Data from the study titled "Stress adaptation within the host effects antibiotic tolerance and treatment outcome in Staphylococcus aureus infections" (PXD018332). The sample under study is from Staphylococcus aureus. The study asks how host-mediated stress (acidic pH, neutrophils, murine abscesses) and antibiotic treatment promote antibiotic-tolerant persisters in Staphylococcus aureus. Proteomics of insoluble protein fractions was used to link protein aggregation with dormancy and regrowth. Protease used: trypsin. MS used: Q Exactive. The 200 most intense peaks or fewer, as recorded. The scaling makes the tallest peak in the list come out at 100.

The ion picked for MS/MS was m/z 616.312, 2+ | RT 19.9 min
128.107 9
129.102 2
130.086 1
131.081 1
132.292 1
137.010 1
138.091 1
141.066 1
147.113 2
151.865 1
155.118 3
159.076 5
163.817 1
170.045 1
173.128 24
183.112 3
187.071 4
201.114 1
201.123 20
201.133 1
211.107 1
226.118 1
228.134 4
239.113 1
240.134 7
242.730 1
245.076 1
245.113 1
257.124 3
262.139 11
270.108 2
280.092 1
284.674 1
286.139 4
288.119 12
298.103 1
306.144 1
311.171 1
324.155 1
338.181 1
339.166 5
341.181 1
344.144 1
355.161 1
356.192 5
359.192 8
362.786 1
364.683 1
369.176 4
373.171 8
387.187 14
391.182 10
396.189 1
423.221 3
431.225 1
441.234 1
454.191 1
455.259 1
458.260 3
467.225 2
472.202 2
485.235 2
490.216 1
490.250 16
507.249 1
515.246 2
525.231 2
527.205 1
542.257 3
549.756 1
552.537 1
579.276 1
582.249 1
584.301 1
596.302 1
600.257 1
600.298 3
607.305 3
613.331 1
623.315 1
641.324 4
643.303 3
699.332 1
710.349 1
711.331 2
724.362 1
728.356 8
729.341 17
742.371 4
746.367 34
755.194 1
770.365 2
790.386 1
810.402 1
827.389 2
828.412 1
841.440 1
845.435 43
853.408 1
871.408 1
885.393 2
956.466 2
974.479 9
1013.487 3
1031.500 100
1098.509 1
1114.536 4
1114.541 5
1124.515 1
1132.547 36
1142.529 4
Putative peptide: VTGEVQQVEDK
Posterior probability: 0.99
Formula: C51H86N14O21
Calculated mass: 1230.6092 Da
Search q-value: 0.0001
Taxon: Staphylococcus aureus
Explained peaks:
mz,ion
129.102,y1-H2O
130.086,y1-NH3
131.081,int(TG-CO)
141.066,int(TG-H2O)
147.113,y1
159.076,int(TG)
173.128,a2
183.112,b2-H2O
187.071,int(GE)
201.123,b2
228.134,int(VQ)
240.134,b3-H2O
245.076,int(ED)
245.113,y2-NH3
257.124,int(QQ)
262.139,y2
270.108,int(TGE-H2O)
286.139,int(GEV)
288.119,int(TGE)
344.144,int(VED)
356.192,int(VQQ)
359.192,a4
364.683,y6-H2O++
369.176,b4-H2O
373.171,y3-H2O
387.187,b4
391.182,y3
423.221,y7++
455.259,int(VQQV)
472.202,int(QVED)
485.235,int(EVQQ)
490.250,y4
507.249,y9-H2O++
596.302,b6-H2O
600.298,y5-H2O
607.305,precursor-H2O++
724.362,b7-H2O
728.356,y6-H2O
729.341,y6-NH3
742.371,b7
746.367,y6
828.412,y7-NH3
841.440,b8
845.435,y7
956.466,y8-H2O
974.479,y8
1013.487,y9-H2O
1031.500,y9
1114.536,y10-H2O
1132.547,y10